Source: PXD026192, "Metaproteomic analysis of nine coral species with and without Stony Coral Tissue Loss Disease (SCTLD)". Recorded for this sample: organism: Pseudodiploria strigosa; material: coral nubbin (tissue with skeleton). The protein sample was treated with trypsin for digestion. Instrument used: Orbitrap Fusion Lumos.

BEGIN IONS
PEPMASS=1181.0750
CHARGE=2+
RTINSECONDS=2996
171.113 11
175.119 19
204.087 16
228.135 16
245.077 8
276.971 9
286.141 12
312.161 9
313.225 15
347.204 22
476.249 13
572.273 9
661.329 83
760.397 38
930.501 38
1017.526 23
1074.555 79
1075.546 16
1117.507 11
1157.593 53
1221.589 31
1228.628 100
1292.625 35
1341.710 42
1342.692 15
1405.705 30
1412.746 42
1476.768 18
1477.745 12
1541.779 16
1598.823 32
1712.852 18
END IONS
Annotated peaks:
b2 171.113
y1 175.119
b3 228.135
int(DE) 245.077
int(GLD) 286.141
y3 347.204
y4 476.249
y6 661.329
y7 760.397
y9 930.501
y10 1017.526
y11 1074.555
y12-CH4SO 1157.593
y12 1221.589
y13-CH4SO 1228.628
y13 1292.625
y14-CH4SO 1341.710
y14 1405.705
y15-CH4SO 1412.746
y15 1476.768
y17-CH4SO 1598.823
y18-CH4SO 1712.852
Proposed sequence: GLGLDENGEALAM(ox)GSGLVGQETAR (confidence 99%)
Modified residues: oxidation on M13 | Matched intensity: 86%